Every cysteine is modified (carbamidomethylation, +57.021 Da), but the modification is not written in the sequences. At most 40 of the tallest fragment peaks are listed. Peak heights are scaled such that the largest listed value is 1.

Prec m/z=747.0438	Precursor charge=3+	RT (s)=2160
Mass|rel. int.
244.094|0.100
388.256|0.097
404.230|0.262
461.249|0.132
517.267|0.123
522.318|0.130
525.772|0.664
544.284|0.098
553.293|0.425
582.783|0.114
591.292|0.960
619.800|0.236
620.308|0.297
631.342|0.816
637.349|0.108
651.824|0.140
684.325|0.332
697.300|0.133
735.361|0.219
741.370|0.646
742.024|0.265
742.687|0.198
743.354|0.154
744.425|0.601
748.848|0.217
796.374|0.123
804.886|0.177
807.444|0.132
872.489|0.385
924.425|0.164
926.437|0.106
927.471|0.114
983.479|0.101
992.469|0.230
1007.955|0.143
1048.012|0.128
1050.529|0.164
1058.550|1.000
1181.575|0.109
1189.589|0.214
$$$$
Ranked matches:
1. KKHQDAVNEMGEQIDQLQK [secure]
Calculated mass: 2238.1063 Da
Cleavages seen: 11 of 18
Order taken from the database: K1-Q4, A6-V7, D15-Q16, L17-K19
Peak identities:
388.256 y3
631.342 y5
744.425 y6
872.489 y7
1058.550 y9
1189.589 y10
522.318 b4
637.349 b5
807.444 b7
404.230 b7²⁺
461.249 b8²⁺
1050.529 b9
525.772 b9²⁺
1181.575 b10
591.292 b10²⁺
619.800 b11²⁺
684.325 b12²⁺
804.886 b14²⁺
926.437 b16²⁺
620.308 b5-NH3
582.783 b10-NH3²⁺
796.374 b14-NH3²⁺
741.370 precursor-NH3³⁺
244.094 int QD

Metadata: Sample species: Adineta vaga. The sample: material: whole animal soluble protein extract. Enzyme used for proteolysis: trypsin. Acquisition instrument: timsTOF Pro.